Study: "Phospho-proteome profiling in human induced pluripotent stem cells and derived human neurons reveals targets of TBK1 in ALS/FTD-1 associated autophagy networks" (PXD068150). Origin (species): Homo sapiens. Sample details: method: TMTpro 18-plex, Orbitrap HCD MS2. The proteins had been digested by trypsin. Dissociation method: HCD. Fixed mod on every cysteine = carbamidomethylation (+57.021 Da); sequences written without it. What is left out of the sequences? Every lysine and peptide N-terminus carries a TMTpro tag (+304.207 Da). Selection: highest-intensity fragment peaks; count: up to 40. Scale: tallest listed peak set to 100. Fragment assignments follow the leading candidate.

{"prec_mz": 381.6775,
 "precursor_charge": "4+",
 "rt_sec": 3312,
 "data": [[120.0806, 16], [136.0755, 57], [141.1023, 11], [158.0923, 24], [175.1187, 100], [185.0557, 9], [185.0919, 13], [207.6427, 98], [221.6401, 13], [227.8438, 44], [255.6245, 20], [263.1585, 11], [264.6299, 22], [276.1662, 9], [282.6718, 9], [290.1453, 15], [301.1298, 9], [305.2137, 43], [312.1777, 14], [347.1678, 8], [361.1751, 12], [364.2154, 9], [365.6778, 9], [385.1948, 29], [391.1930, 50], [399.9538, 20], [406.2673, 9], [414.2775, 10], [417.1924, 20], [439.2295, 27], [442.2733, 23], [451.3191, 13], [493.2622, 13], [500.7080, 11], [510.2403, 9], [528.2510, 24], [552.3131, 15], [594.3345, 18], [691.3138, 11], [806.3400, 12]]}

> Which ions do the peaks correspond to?
175.1187: y1 +R | 290.1453: y2 +D | 391.1930: y3 +T | 528.2510: y4 +H | 264.6299: y4 2+ | 691.3138: y5 +Y | 806.3400: y6 +D | 442.2733: b1 +H | 221.6401: b1 2+ | 417.1924: b4 2+ +M(+15.99)ED | 158.0923: y1-NH3 | 510.2403: y4-H2O | 255.6245: y4-H2O 2+ | 414.2775: a1 | 365.6778: precursor-CH4SO 4+ | 301.1298: int. YH | 136.0755: imm Y | 305.2137: tag ion

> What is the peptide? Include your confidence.
HM(+15.99)EDYHTDR
Match probability: 99%

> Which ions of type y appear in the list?
y1, y2, y3, y4, y5 and y6.

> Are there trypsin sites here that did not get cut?
Missed sites: 0.